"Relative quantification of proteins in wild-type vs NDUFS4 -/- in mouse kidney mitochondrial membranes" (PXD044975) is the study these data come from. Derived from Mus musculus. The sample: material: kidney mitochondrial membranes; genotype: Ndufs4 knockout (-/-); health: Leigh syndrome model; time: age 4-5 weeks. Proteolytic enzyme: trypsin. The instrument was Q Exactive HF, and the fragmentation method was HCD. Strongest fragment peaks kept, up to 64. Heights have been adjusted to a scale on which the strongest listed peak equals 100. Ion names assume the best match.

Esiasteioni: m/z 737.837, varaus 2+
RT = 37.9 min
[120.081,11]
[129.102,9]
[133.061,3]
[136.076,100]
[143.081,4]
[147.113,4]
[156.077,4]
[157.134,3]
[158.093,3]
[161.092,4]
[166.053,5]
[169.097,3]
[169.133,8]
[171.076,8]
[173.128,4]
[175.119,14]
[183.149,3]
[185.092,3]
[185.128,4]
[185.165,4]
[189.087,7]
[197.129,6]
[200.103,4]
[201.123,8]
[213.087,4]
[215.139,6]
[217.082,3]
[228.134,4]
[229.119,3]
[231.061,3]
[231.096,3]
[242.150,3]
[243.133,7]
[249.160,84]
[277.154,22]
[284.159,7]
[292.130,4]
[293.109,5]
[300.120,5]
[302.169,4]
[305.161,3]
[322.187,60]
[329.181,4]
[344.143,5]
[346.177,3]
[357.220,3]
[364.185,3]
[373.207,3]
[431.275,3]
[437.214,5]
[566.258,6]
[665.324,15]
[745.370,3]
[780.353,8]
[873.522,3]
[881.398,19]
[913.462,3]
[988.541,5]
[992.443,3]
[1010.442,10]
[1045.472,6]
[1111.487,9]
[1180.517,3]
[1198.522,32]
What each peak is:
136.076: immonium Y
249.160: a2
322.187: y2
1198.522: y10
277.154: b2
881.398: y7
665.324: y5
175.119: y1
120.081: immonium F
1010.442: y8
1111.487: y9
780.353: y6
171.076: internal-ST-H2O
201.123: internal-LS
284.159: internal-LST-H2O
189.087: internal-ST
566.258: y4
437.214: y3
344.143: internal-DVE
213.087: internal-TE-H2O
161.092: internal-ST-CO
173.128: internal-LS-CO
302.169: internal-LST
364.185: b3
231.096: internal-TE
346.177: b3-H2O
1180.517: y10-H2O
229.119: internal-VE
305.161: y2-NH3
158.093: y1-NH3
217.082: internal-TD
Sequence: YLSTETDVEDFR, 99%
Monoisotopic mass: 1473.6624 Da
Share of listed intensity explained: 77%
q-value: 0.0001
Protein: Choline dehydrogenase, mitochondrial (Chdh, Q8BJ64)
Cleavage: one end was not made by the enzyme